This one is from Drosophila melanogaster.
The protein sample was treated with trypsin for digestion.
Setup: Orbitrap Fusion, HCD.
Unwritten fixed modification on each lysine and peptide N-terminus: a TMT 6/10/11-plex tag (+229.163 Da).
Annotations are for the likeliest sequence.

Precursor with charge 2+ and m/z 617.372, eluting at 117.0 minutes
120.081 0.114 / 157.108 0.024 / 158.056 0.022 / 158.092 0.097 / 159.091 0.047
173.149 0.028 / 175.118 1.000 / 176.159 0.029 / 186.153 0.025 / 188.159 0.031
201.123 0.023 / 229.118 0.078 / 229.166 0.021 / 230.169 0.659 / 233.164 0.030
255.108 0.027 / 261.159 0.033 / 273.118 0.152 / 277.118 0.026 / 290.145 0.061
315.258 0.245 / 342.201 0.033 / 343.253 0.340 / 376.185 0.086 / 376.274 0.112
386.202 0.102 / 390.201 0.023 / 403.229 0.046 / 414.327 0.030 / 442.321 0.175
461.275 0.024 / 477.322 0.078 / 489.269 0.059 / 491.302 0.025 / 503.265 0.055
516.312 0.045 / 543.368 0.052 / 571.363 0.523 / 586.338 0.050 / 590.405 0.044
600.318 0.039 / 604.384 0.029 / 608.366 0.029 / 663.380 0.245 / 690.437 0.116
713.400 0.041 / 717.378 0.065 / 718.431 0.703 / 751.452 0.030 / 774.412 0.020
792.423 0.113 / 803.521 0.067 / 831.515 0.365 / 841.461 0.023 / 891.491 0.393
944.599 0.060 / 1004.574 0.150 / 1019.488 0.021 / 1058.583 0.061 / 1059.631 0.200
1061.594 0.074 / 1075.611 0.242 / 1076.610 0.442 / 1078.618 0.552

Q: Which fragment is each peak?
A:
175.118 y1
290.145 y2
403.229 y3
516.312 y4
663.380 y5
792.423 y6
891.491 y7
343.253 b1
442.321 b2
571.363 b3
718.431 b4
831.515 b5
944.599 b6
1059.631 b7
157.108 y1-H2O
158.092 y1-NH3
273.118 y2-NH3
386.202 y3-NH3
774.412 y6-H2O
315.258 a1
414.327 a2
543.368 a3
690.437 a4
803.521 a5
608.366 precursor-H2O++
201.123 internal VE-CO
229.118 internal VE
233.164 internal FI-CO
261.159 internal FI
277.118 internal EF
342.201 internal ILD
376.185 internal VEF
390.201 internal EFI
489.269 internal VEFI
120.081 imm F
230.169 cleaved tag

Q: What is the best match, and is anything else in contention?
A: IVEFILDR (99%)

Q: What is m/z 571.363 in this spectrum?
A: Identity of m/z 571.363: b3 - the first 3 residues (IVE), charge 1+.

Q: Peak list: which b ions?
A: b1, b2, b3, b4, b5, b6 and b7.

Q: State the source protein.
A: Anoctamin (subdued, A0A0B4JCY1), residues 360 to 367.